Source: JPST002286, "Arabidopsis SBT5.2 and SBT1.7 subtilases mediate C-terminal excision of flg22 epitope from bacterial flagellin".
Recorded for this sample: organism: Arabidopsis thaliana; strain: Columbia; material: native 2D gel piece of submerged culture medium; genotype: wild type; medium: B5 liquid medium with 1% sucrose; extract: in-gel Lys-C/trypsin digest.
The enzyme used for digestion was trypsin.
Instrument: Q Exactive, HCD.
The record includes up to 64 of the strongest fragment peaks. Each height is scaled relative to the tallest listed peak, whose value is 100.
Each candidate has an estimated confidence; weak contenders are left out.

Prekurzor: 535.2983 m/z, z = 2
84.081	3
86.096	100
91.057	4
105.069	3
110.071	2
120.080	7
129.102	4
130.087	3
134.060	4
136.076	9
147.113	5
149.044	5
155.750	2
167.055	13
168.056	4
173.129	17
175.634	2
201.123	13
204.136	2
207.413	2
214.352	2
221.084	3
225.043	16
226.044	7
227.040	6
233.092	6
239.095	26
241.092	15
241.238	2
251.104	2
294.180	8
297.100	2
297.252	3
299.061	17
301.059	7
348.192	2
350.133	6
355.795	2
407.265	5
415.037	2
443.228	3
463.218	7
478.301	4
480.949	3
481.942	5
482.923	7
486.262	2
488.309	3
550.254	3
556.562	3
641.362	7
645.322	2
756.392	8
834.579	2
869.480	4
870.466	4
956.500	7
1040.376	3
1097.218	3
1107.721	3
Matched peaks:
147.11,y1
294.18,y2
407.27,y3
478.30,y4
641.36,y5
756.39,y6
869.48,y7
956.50,y8
201.12,b2
129.10,y1-H2O
130.09,y1-NH3
645.32,b6-H2O
173.13,a2
348.19,internal YAL
350.13,internal DYA
463.22,internal LDYA
84.08,imm K-NH3
86.10,imm L/I
120.08,imm F
136.08,imm Y
Assignment: ISLDYALFK
P(correct): 0.99
Molecular formula: C52H80N10O14
Theoretical neutral mass: 1068.5855 Da
Intensity explained: 52%
Observed mass: 1068.582 Da